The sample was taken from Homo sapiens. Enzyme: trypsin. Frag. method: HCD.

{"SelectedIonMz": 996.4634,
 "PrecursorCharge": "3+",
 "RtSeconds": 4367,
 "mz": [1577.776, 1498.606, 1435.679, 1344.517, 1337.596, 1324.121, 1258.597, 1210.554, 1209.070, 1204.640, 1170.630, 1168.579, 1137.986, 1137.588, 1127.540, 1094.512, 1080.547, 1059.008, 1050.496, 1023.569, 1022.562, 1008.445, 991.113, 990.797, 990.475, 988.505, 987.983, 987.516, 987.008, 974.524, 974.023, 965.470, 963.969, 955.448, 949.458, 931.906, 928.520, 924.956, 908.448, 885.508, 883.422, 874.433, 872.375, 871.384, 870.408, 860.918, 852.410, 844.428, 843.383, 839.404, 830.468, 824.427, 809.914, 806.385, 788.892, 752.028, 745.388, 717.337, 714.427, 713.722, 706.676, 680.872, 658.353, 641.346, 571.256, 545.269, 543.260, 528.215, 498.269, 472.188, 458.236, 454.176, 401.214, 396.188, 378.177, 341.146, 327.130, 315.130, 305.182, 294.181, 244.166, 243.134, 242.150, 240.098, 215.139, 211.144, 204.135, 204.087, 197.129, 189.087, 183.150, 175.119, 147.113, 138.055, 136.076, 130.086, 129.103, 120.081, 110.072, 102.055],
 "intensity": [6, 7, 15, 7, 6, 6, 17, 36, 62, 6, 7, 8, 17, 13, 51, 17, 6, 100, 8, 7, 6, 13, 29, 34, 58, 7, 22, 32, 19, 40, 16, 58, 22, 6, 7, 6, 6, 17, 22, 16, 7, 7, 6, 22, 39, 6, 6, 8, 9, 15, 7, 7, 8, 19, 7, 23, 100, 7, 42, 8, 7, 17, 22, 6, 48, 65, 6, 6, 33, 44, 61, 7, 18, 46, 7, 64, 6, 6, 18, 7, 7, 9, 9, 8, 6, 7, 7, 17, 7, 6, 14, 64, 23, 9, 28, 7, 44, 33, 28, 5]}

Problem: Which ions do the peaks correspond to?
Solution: 175.119: y1 +R, 714.427: y6, 928.520: y8 +VD, 1204.640: y10 +FE, 680.872: y11^2 +R, 745.388: y12^2 +E, 809.914: y13^2 +E, 874.433: y14^2 +E, 924.956: y15^2 +T, 990.475: y16^2 +M, 1059.008: y17^2 +H, 1127.540: y18^2 +H, 1209.070: y19^2 +Y, 1258.597: y20^2 +V, 1324.121: y21^2 +M, 240.098: b2 +(-17.03)-QQ, 341.146: b3 +T, 472.188: b4 +M, 571.256: b5 +V, 871.384: b7 +YH, 1008.445: b8 +H, 1498.606: b12, 1050.496: y17-NH3^2, 454.176: b4-H2O, 543.260: a5, 843.383: a7, 990.797: precursor-NH3^3, 242.150: internal QL, 102.055: Imm-E, 110.072: Imm-H, 120.081: Imm-F, 136.076: Imm-Y

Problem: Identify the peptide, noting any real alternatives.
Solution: (-17.03)-QQTMVYHHMTEEERFEVDQLQGLR (prob. 99%)

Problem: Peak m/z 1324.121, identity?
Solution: m/z 1324.121 corresponds to y21^2, i.e. the last 21 residues (MVYHHMTEEERFEVDQLQGLR), charge 2+.

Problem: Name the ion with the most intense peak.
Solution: m/z 745.388 = y12^2; the last 12 residues (ERFEVDQLQGLR), charge 2+.

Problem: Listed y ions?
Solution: y1, y6, y8, y10, y11, y12, y13, y14, y15, y16, y17, y18, y19, y20 and y21.

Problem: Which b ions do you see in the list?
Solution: b2, b3, b4, b5, b7, b8 and b12.